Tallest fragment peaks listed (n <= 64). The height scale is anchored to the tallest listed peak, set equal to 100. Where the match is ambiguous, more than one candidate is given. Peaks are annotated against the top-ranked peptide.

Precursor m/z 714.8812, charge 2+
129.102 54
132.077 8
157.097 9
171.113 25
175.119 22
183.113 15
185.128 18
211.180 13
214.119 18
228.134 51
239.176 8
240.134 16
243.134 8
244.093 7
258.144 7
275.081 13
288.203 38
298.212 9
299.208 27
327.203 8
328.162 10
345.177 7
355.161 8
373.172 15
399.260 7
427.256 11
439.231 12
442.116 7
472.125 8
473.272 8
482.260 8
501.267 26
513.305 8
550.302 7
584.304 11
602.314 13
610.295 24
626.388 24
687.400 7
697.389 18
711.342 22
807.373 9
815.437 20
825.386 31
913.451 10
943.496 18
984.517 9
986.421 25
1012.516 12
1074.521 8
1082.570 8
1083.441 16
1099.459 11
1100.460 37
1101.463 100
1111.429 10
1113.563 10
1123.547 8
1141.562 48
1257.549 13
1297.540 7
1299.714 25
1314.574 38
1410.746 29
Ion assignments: [(175.119, "y1 +R"), (288.203, "y2 +I"), (815.437, "y8"), (943.496, "y9 +Q"), (550.302, "y10^2 +R"), (1299.714, "y12 +SI"), (913.451, "b9"), (1012.516, "b10 +V"), (1141.562, "b11 +E"), (1082.570, "y10-NH3"), (711.342, "b7-NH3"), (825.386, "b8-NH3"), (1123.547, "b11-H2O"), (984.517, "a10"), (1113.563, "a11")]
Hits:
1) ESIRQGGNAVEIR (99%)
Formula: C58H101N21O21; Monoisotopic mass: 1427.7481 Da; Error: -0.2 ppm; Cleavages seen: 8 of 12; Protein: Chaperonin homolog Hsp-60, mitochondrial (hsp-60, P50140); Residues: 120-132; Organism: Caenorhabditis elegans; Precursor neutral mass: 1427.748 Da; Order taken from the database: S2-I3, G6-A9

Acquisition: The sample analysed here came from Caenorhabditis elegans. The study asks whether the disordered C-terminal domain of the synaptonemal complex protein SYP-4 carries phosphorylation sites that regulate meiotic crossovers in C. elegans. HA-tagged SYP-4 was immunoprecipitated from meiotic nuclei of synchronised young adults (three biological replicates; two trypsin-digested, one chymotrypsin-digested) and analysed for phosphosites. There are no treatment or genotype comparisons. Experimental condition: strain: syp-4::ha(ie29); gfp::cosa-1(meIs8); genotype: HA-tagged SYP-4, GFP-tagged COSA-1; material: meiotic nuclei from germline; time: young adult (48 hours after L1); medium: peptone-enriched nematode growth medium with E. coli OP50; treatment: bait: anti-HA antibody (SYP-4::HA); extract: anti-HA immunoprecipitation, in-gel digestion. The enzyme used for digestion was chymotrypsin.